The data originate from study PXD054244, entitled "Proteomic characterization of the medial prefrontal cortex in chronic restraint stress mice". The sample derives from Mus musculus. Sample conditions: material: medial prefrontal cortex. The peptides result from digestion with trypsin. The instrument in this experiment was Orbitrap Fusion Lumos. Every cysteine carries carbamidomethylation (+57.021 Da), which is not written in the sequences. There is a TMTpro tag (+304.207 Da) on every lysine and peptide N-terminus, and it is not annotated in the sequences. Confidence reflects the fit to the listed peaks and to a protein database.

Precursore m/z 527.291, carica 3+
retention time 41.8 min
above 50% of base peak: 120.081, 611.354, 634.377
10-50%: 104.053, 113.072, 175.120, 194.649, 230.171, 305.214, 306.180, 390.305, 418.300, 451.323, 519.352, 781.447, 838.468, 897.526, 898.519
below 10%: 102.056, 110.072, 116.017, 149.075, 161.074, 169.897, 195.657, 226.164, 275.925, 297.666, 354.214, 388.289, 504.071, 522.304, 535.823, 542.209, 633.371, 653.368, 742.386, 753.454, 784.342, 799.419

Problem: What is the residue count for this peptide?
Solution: 8 residues in total.

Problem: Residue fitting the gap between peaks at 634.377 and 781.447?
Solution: The residue mass of phenylalanine (F) is 147.068, which matches the gap of 147.070.

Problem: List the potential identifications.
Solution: ITDFGMCK
Estimated probability: 99%
Alternatives: nothing close

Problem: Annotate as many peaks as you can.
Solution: 451.32 is y_1; 226.16 is y_1^2+; 611.35 is y_2; 306.18 is y_2^2+; 799.42 is y_4; 418.30 is b_1; 519.35 is b_2; 634.38 is b_3; 781.45 is b_4; 838.47 is b_5; 297.67 is y_2-17^2+; 390.31 is a_1; 753.45 is a_4; 104.05 is imm M; 120.08 is imm F; 305.21 is tag ion

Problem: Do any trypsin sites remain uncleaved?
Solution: Count: 0.

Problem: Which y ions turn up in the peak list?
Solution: y1, y2 and y4.

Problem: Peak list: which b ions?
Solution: b1, b2, b3, b4 and b5.

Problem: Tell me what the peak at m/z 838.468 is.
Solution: m/z 838.468, ion b_5, the first 5 residues (ITDFG), charge 1+.